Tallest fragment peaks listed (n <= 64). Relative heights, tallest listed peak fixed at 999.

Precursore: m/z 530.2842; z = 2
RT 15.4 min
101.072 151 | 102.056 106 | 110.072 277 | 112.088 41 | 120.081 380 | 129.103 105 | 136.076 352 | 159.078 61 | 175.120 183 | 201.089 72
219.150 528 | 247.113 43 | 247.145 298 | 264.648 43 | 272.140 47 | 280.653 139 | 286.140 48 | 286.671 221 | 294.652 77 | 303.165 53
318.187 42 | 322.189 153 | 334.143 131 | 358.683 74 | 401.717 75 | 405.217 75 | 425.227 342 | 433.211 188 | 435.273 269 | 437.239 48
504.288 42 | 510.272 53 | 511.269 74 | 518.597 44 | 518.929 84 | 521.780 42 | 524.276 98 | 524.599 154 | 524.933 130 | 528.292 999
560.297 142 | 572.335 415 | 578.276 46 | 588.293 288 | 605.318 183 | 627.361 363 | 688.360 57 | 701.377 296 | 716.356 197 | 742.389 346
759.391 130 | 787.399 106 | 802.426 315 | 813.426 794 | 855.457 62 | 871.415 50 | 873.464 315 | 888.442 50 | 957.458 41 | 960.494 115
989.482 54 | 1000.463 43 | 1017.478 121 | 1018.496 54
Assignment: VFADVPAGQR
Estimated confidence: confident
PTMs: none
Chemical formula: C47H74N14O14
Mass error: +2.8 ppm
Bonds covered: 6 of 9
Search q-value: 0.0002
From protein: ABC transporter substrate-binding protein (C3Y92_12430, A0A4P6HMP0)
Location: 200-209
Measured neutral mass: 1058.554 Da
Residues whose order the peaks leave open: P6-Q9
Fragment annotation:
101.072 → imm(Q)
112.088 → imm(R-NH3)
120.081 → imm(F)
175.120 → y1
219.150 → a2
247.145 → b2
264.648 → y5^2+
286.140 → int(ADV)
318.187 → b3
334.143 → int(FAD)
405.217 → a4
433.211 → b4
511.269 → y5-NH3
528.292 → y5
627.361 → y6
742.389 → y7
813.426 → y8
960.494 → y9
Probably mixed in: RPGNYQATEHLFR (3+), giving y2 322.189, b4 425.227, y3 435.273, y4 572.335, b5 588.293, y5 701.377, b6 716.356, y6 802.426, y7 873.464, b8 888.442, b9 1017.478

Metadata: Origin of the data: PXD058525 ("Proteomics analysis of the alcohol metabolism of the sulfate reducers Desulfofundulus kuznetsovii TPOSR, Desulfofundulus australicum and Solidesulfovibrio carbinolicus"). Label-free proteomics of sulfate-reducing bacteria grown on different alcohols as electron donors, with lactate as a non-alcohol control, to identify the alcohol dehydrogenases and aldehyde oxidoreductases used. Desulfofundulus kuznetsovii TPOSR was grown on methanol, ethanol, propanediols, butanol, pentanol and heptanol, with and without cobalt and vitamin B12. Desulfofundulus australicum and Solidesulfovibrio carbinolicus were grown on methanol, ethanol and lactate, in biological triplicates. Proteins were proteolysed with trypsin. These are HCD spectra acquired on Orbitrap Exploris 480.